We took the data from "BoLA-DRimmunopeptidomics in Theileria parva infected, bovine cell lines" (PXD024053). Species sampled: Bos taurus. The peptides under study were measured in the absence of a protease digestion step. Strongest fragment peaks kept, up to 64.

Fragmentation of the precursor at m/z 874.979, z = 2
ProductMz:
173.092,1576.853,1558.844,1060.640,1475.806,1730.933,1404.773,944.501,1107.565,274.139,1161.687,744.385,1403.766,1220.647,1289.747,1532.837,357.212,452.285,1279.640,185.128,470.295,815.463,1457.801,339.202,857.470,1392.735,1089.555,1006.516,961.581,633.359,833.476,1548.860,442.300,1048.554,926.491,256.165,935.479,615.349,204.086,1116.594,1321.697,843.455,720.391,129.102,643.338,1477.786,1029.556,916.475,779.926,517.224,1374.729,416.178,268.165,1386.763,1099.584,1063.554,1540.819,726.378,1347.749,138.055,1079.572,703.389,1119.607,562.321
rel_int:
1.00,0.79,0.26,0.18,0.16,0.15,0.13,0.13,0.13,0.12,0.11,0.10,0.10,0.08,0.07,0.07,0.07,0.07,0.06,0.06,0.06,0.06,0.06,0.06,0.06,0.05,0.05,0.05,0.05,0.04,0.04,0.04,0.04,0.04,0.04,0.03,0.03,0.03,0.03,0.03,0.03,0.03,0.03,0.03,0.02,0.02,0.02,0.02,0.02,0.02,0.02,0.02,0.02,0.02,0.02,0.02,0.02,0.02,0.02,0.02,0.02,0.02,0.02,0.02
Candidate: LAATLYSLKVTQDATPG
Match confidence: 99%
PTMs: none | Calculated monoisotopic mass: 1747.9356 Da | Matched intensity: 72% | From protein: Hydroxymethylglutaryl-CoA synthase (HMGCS1, F6RJG0) | Protein's organism: Bos taurus | Measured neutral mass: 1747.943 Da | Residues whose order the peaks leave open: L1-A2, K9-V10, P16-G17
Ions assigned: y2 (173.092); y3 (274.139); y9 (916.475); y10 (1029.556); y11 (1116.594); y12 (1279.640); y13 (1392.735); b2 (185.128); b3 (256.165); b4 (357.212); b5 (470.295); b6 (633.359); b7 (720.391); b8 (833.476); b10 (1060.640); b11 (1161.687); b12 (1289.747); b13 (1404.773); b14 (1475.806); b15 (1576.853); y13-H2O (1374.729); b4-H2O (339.202); b5-H2O (452.285); b6-H2O (615.349); b8-H2O (815.463); b13-H2O (1386.763); b14-H2O (1457.801); b15-H2O (1558.844); b15-H2O^2+ (779.926); a5 (442.300); a15 (1548.860); int TQDA (416.178)